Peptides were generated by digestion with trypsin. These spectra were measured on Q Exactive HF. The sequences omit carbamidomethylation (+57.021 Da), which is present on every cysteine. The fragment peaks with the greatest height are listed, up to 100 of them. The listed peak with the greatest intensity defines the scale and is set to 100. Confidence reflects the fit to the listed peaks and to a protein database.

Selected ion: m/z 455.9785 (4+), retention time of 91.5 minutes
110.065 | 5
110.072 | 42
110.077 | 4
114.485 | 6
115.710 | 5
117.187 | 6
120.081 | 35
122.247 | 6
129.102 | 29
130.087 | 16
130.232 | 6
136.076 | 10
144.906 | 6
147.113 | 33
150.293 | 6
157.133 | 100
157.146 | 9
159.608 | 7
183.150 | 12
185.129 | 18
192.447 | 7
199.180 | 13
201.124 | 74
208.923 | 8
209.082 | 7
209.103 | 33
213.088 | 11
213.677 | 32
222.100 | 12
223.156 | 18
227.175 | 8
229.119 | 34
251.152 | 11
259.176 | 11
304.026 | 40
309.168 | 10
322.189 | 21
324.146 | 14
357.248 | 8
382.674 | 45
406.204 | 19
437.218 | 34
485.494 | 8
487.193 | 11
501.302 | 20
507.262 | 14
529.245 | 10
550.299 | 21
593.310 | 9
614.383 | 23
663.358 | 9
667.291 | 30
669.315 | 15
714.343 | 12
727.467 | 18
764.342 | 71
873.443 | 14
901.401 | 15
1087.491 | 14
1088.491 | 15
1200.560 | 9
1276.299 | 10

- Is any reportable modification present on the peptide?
  No, there is none to report.

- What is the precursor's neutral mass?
  1819.885 Da, where the mass equals 4 times (m/z − 1.00728).

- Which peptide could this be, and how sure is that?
  ALDLAHIWHPCTQMK (prob. 0.99)

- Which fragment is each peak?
  110.07 is H immonium; 129.10 is y1-H2O; 130.09 is y1-NH3; 147.11 is y1; 157.13 is a2; 185.13 is b2; 322.19 is internal LAH; 382.67 is y6++; 406.20 is y3; 487.19 is internal PCTQ; 507.26 is y4; 667.29 is y5; 669.32 is y10++; 764.34 is y6; 901.40 is y7; 1087.49 is y8; 1088.49 is y8 isotope; 1200.56 is y9

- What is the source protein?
  Adenosylmethionine-8-amino-7-oxononanoate aminotransferase (bioA, A0AAI8QI56), residues 6 to 20.

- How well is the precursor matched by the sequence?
  With a calculated m/z of 455.9788, the error comes to -0.7 ppm.

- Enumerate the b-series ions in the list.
  b2.

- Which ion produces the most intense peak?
  Ion: a2. m/z: 157.133. Corresponds to the first 2 residues (AL), charge 1+, minus CO.